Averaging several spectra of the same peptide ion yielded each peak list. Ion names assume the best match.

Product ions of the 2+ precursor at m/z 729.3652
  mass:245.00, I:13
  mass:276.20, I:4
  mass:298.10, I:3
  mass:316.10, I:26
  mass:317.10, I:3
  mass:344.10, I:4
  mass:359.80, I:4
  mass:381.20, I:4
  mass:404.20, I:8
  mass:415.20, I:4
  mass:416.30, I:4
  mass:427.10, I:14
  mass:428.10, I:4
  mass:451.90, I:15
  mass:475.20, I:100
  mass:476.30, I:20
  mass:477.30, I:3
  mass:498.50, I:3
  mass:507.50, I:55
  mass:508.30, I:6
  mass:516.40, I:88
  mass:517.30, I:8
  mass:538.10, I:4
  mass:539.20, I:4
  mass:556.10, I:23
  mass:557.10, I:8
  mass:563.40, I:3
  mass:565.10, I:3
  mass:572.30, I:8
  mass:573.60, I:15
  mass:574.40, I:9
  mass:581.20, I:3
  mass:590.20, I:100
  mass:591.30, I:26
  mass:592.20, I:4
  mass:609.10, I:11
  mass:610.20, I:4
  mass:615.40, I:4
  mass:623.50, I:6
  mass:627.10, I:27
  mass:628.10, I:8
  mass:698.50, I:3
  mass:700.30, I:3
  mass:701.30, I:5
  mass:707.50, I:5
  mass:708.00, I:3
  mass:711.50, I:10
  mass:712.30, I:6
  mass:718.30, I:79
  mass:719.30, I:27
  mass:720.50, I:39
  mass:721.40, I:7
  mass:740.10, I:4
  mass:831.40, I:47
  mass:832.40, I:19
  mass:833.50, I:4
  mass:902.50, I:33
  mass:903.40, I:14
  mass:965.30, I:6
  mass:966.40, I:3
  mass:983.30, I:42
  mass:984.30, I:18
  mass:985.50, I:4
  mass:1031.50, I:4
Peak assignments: y2+ 276.20, y3+ 404.20, y4+ 475.20, y5+ 590.20, y6+ 718.30, y7+ 831.40, y7++ 416.30, y8+ 902.50, y8++ 451.90, y9+ 1031.50, y9++ 516.40, y10++ 573.60, b4+ 427.10, b5+ 556.10, b6+ 627.10, b9+ 983.30, y5-H2O+ 572.30, y6-H2O+ 700.30, y6-NH3+ 701.30, b5-H2O+ 538.10, b5-NH3+ 539.20, b6-H2O+ 609.10, b9-H2O+ 965.30, prec-H2O++ 720.50, b4+ M+1 428.10, y4+ M+1 476.30, b5+ M+1 557.10, y5+ M+1 591.30, b6+ M+1 628.10, y6+ M+1 719.30, y7+ M+1 832.40, y8+ M+1 903.40, b9+ M+1 984.30
ID: Q[Gln->pyro-Glu]TVDEALKDAQTR
Est. probability: 0.99
Molecular formula: C60H100N18O24; Matched intensity: 79%; Bonds covered: 9 of 12; Source protein: Maltose/maltodextrin-binding periplasmic protein (malE, P0AEX9); Residues: 381-393; Organism: Escherichia coli

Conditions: The biological material was derived from Escherichia coli. Acquired with CID fragmentation. The fragment scans are low resolution (about ±0.5 m/z).